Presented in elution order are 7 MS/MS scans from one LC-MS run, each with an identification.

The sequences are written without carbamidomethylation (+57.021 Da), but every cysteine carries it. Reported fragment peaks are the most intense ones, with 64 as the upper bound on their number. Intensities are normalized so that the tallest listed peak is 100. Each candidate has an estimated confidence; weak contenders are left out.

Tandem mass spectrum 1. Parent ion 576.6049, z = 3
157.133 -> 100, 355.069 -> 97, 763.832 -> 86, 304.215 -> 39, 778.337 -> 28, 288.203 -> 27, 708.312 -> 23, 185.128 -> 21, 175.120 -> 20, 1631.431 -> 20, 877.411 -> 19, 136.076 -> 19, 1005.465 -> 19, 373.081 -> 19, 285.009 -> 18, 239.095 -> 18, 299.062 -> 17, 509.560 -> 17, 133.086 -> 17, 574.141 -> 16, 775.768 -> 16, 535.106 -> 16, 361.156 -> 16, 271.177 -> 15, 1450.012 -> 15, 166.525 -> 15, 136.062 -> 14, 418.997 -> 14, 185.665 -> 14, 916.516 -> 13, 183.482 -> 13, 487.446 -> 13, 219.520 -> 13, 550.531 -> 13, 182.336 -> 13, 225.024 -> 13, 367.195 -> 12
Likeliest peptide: ALQGESHQVDDMEIR
Match confidence: 0.99
Mods: none | Precursor error: -0.9 ppm | Explained intensity: 41% | Backbone bonds with an ion: 7 of 14 | Residues the ladder does not order: A1-L2, G4-H7, D10-E13
Fragment matches:
m/z 175.120: y1 +R
m/z 288.203: y2 +I
m/z 778.337: y6
m/z 877.411: y7 +V
m/z 1005.465: y8 +Q
m/z 708.312: y12(2+)
m/z 185.128: b2 +AL
m/z 271.177: y2-NH3
m/z 763.832: y13-NH3(2+)
m/z 157.133: a2

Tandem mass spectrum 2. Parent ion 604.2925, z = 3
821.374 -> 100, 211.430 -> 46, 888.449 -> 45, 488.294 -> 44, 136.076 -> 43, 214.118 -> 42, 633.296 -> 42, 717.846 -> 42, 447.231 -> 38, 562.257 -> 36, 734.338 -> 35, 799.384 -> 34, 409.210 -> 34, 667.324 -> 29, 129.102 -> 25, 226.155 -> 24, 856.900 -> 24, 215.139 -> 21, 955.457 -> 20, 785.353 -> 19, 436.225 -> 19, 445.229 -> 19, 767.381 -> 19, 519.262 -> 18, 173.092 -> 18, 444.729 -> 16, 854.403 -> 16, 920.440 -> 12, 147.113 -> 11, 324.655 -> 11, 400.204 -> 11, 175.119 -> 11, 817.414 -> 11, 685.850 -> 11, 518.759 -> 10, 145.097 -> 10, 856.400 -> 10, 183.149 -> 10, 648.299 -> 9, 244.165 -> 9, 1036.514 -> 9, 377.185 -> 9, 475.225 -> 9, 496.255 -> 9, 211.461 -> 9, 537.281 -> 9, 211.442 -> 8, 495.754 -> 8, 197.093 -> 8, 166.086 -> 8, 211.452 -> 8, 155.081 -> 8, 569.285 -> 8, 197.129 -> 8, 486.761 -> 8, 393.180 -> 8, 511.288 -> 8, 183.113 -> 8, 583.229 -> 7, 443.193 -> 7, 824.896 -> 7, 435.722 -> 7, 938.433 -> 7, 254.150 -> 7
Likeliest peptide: VNYTVEDIRADGM(ox)SPK
Match confidence: 0.90
Mods: oxidation on M13 | Precursor error: -0.6 ppm | Explained intensity: 36% | Backbone bonds with an ion: 7 of 15 | Residues the ladder does not order: T4-D7, I8-G12, M13-S14
Fragment matches:
m/z 147.113: y1 +K
m/z 244.165: y2 +P
m/z 495.754: y9(2+)
m/z 717.846: y13(2+)
m/z 799.384: y14(2+) +Y
m/z 856.400: y15(2+) +N
m/z 214.118: b2 +VN
m/z 377.185: b3 +Y
m/z 821.374: b7
m/z 667.324: b12(2+)
m/z 129.102: y1-H2O
m/z 226.155: y2-H2O
m/z 685.850: y13-CH4SO(2+)
m/z 767.381: y14-CH4SO(2+)
m/z 197.093: b2-NH3
m/z 136.076: imm. Y
m/z 496.255: y9(2+) iso1

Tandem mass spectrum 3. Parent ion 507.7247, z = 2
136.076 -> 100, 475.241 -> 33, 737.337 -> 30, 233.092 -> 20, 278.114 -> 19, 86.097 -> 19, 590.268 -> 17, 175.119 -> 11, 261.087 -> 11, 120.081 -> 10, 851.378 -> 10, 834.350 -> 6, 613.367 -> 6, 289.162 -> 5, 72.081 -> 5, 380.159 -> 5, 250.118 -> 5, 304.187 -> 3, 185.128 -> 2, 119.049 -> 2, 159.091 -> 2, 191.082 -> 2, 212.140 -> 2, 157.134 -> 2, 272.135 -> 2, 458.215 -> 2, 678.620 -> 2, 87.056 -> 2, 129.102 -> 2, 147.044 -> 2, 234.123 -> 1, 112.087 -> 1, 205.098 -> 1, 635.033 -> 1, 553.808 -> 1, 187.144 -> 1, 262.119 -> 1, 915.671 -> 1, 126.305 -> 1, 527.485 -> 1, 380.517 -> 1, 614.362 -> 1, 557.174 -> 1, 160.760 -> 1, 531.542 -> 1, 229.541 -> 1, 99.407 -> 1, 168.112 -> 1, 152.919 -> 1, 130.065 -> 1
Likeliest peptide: YNFDWNR
Match confidence: 0.99
Mods: none | Precursor error: -0.7 ppm | Explained intensity: 75% | Backbone bonds with an ion: 6 of 6 | Residues the ladder does not order: none
Fragment matches:
m/z 175.119: y1 +R
m/z 289.162: y2 +N
m/z 475.241: y3 +W
m/z 590.268: y4 +D
m/z 737.337: y5 +F
m/z 851.378: y6 +N
m/z 278.114: b2 +YN
m/z 272.135: y2-NH3
m/z 458.215: y3-NH3
m/z 834.350: y6-NH3
m/z 261.087: b2-NH3
m/z 250.118: a2
m/z 234.123: NF-CO internal
m/z 262.119: NF internal
m/z 87.056: imm. N
m/z 112.087: imm. R-NH3
m/z 120.081: imm. F
m/z 136.076: imm. Y
m/z 159.091: imm. W

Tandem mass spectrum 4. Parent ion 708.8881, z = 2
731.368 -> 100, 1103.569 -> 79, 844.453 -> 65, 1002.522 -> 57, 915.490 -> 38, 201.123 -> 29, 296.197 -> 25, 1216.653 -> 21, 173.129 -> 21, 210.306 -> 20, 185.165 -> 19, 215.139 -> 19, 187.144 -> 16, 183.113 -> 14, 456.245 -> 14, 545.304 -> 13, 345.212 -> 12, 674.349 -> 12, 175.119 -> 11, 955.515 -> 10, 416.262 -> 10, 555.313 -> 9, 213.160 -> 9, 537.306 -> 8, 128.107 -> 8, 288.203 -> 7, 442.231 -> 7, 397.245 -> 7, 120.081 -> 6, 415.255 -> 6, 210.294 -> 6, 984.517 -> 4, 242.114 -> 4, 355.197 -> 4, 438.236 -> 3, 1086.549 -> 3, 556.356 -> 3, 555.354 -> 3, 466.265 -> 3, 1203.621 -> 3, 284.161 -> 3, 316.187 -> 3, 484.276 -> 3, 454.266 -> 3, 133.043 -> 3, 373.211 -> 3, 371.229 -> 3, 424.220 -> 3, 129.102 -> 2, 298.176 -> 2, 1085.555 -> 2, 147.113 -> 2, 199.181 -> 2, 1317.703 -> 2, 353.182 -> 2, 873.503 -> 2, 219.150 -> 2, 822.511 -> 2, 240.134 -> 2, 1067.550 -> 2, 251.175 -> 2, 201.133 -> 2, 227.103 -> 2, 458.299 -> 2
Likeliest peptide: VTITSALGEEQLR
Match confidence: 0.99
Mods: none | Precursor error: -0.3 ppm | Explained intensity: 76% | Backbone bonds with an ion: 12 of 12 | Residues the ladder does not order: none
Fragment matches:
m/z 175.119: y1 +R
m/z 288.203: y2 +L
m/z 416.262: y3 +Q
m/z 545.304: y4 +E
m/z 674.349: y5 +E
m/z 731.368: y6 +G
m/z 844.453: y7 +L
m/z 915.490: y8 +A
m/z 1002.522: y9 +S
m/z 1103.569: y10 +T
m/z 1216.653: y11 +I
m/z 1317.703: y12 +T
m/z 201.123: b2 +VT
m/z 415.255: b4 +IT
m/z 984.517: y9-H2O
m/z 1085.555: y10-H2O
m/z 1086.549: y10-NH3
m/z 183.113: b2-H2O
m/z 296.197: b3-H2O
m/z 397.245: b4-H2O
m/z 484.276: b5-H2O
m/z 555.313: b6-H2O
m/z 173.129: a2
m/z 187.144: TI-CO internal
m/z 215.139: TI internal
m/z 298.176: TIT-H2O internal
m/z 316.187: TIT internal
m/z 373.211: ITSA internal

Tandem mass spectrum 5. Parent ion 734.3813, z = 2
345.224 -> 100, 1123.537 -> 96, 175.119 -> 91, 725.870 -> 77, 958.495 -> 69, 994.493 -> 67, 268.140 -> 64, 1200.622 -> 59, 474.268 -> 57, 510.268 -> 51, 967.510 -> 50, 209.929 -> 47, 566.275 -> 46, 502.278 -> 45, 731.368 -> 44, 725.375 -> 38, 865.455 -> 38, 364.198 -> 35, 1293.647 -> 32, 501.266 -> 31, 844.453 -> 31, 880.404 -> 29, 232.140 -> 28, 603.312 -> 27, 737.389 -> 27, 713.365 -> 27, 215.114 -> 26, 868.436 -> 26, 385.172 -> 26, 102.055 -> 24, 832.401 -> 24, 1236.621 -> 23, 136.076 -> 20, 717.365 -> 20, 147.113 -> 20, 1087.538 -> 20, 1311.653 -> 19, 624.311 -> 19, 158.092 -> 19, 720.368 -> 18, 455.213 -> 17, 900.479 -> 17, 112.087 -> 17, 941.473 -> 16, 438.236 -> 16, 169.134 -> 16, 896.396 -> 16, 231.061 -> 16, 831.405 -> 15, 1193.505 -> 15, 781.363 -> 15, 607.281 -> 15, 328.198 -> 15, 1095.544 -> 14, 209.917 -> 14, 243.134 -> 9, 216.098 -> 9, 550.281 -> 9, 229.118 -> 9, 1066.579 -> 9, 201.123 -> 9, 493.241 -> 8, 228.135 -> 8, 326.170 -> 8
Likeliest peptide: (pyro)-QRLENLQEELGR
Match confidence: 0.99
Mods: cyclisation to pyroglutamate on the N-terminus | Precursor error: +0.2 ppm | Explained intensity: 68% | Backbone bonds with an ion: 10 of 11 | Residues the ladder does not order: Q1-R2
Fragment matches:
m/z 175.119: y1 +R
m/z 232.140: y2 +G
m/z 345.224: y3 +L
m/z 474.268: y4 +E
m/z 603.312: y5 +E
m/z 731.368: y6 +Q
m/z 844.453: y7 +L
m/z 958.495: y8 +N
m/z 1087.538: y9 +E
m/z 1200.622: y10 +L
m/z 268.140: b2 +(pyro)-QR
m/z 510.268: b4 +LE
m/z 624.311: b5 +N
m/z 737.389: b6 +L
m/z 865.455: b7 +Q
m/z 994.493: b8 +E
m/z 1123.537: b9 +E
m/z 1236.621: b10 +L
m/z 1293.647: b11 +G
m/z 158.092: y1-NH3
m/z 215.114: y2-NH3
m/z 328.198: y3-NH3
m/z 713.365: y6-H2O
m/z 941.473: y8-NH3
m/z 364.198: b3-NH3
m/z 493.241: b4-NH3
m/z 607.281: b5-NH3
m/z 720.368: b6-NH3
m/z 1095.544: a9
m/z 725.375: prec-H2O(2+)
m/z 725.870: prec-NH3(2+)
m/z 228.135: NL internal
m/z 243.134: LE internal
m/z 102.055: imm. E
m/z 112.087: imm. R-NH3

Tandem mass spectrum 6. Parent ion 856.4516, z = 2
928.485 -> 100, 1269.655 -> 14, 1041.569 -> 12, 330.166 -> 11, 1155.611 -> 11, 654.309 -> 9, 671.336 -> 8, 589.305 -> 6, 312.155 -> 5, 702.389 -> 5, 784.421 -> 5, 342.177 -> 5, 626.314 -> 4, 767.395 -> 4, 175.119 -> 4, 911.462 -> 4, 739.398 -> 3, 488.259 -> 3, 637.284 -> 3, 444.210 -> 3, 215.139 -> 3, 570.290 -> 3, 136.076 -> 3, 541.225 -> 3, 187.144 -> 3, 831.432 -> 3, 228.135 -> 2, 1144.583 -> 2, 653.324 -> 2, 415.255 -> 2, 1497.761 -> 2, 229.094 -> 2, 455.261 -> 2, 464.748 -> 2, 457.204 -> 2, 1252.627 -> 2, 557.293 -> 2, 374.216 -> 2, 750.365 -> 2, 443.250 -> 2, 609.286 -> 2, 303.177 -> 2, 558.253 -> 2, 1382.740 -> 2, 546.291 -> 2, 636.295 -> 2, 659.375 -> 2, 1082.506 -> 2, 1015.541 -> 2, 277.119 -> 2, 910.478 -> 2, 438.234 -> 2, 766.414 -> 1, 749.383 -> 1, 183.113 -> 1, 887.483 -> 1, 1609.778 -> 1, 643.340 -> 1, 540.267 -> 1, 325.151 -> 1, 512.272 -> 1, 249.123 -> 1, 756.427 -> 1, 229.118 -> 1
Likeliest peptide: ITDLNNLPELTNAQR
Match confidence: 0.99
Mods: none | Precursor error: -0.8 ppm | Explained intensity: 86% | Backbone bonds with an ion: 13 of 14 | Residues the ladder does not order: I1-T2
Fragment matches:
m/z 175.119: y1 +R
m/z 303.177: y2 +Q
m/z 374.216: y3 +A
m/z 488.259: y4 +N
m/z 589.305: y5 +T
m/z 702.389: y6 +L
m/z 831.432: y7 +E
m/z 928.485: y8 +P
m/z 464.748: y8(2+)
m/z 1041.569: y9 +L
m/z 1155.611: y10 +N
m/z 1269.655: y11 +N
m/z 1382.740: y12 +L
m/z 1497.761: y13 +D
m/z 749.383: y13(2+)
m/z 215.139: b2 +IT
m/z 330.166: b3 +D
m/z 443.250: b4 +L
m/z 557.293: b5 +N
m/z 671.336: b6 +N
m/z 784.421: b7 +L
m/z 910.478: y8-H2O
m/z 911.462: y8-NH3
m/z 1252.627: y11-NH3
m/z 312.155: b3-H2O
m/z 540.267: b5-NH3
m/z 653.324: b6-H2O
m/z 654.309: b6-NH3
m/z 766.414: b7-H2O
m/z 767.395: b7-NH3
m/z 187.144: a2
m/z 415.255: a4
m/z 643.340: a6
m/z 756.427: a7
m/z 228.135: LN internal
m/z 229.094: NN internal
m/z 229.118: DL internal
m/z 342.177: LNN internal
m/z 444.210: TDLN internal
m/z 455.261: LNNL internal
m/z 457.204: DLNN internal
m/z 626.314: PELTNA internal

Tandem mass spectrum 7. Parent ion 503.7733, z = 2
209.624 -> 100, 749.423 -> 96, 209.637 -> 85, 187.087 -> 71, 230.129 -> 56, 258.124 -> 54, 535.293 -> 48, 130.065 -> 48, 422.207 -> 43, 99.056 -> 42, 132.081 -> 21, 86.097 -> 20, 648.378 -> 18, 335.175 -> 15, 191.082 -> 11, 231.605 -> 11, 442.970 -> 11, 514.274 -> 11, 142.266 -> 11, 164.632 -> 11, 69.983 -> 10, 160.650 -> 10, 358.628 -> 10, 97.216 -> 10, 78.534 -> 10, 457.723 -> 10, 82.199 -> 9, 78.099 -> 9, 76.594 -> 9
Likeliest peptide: AWTIISGMK
Match confidence: 0.99
Mods: none | Precursor error: +0.3 ppm | Explained intensity: 40% | Backbone bonds with an ion: 5 of 8 | Residues the ladder does not order: A1-W2, G7-K9
Fragment matches:
m/z 335.175: y3 +GMK
m/z 422.207: y4 +S
m/z 535.293: y5 +I
m/z 648.378: y6 +I
m/z 749.423: y7 +T
m/z 258.124: b2 +AW
m/z 230.129: a2
m/z 86.097: imm. L/I

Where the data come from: Sample origin: Synechocystis sp. PCC 6803 substr. GT-I. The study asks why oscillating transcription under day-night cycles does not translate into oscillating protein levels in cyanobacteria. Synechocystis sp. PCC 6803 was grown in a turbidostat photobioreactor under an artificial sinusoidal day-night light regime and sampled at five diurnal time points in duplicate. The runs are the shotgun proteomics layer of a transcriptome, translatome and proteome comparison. Conditions of this sample: strain: PCC 6803 substrain GT-I; material: cells; medium: BG-11; setting: turbidostat photobioreactor, artificial day-night light regime, 7% CO2. Digestion was done with trypsin. Acquisition details: instrument Q Exactive HF, fragmentation HCD.